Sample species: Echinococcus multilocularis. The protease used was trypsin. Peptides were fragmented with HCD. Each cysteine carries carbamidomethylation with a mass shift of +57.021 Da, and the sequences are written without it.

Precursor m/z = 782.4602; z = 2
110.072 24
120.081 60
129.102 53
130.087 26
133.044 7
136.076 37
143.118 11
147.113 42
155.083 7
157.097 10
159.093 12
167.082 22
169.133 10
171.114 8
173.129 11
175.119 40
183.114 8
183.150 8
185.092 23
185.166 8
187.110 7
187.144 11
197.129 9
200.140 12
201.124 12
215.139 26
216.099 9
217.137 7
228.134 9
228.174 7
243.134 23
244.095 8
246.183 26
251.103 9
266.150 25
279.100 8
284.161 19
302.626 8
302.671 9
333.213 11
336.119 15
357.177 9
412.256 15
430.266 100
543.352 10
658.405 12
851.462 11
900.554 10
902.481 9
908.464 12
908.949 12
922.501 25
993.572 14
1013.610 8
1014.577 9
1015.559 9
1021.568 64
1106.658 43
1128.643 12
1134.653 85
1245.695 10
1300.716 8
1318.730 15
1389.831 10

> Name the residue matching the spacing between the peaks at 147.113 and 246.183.
gap=99.070; residue=valine (V); residue mass=99.068

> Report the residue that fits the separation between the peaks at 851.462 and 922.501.
Taking the difference yields 71.039, in agreement with alanine (A), residue mass 71.037.

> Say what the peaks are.
ion	m/z
y1 +K	147.113
y2 +V	246.183
y3 +S	333.213
y4 +P	430.266
y5 +I	543.352
b7	851.462
b8 +A	922.501
b9 +V	1021.568
b10 +I	1134.653
b12 +PS	1318.730
y1-H2O	129.102
y1-NH3	130.087
y4-H2O	412.256
b12-H2O	1300.716
a2	197.129
a9	993.572
a10	1106.658
internal-PSV-H2O	266.150
internal-PSV	284.161

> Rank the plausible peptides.
(-17.03)-QILDRLEAVIPSVK 0.99

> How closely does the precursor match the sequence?
The computed m/z is 782.4589; the error is therefore +1.7 ppm.

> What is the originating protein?
Sj ts4 protein (EmuJ_000393000, A0A068XWY5), residues 91 to 104.

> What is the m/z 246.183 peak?
m/z 246.183: y2, the last 2 residues (VK), charge 1+.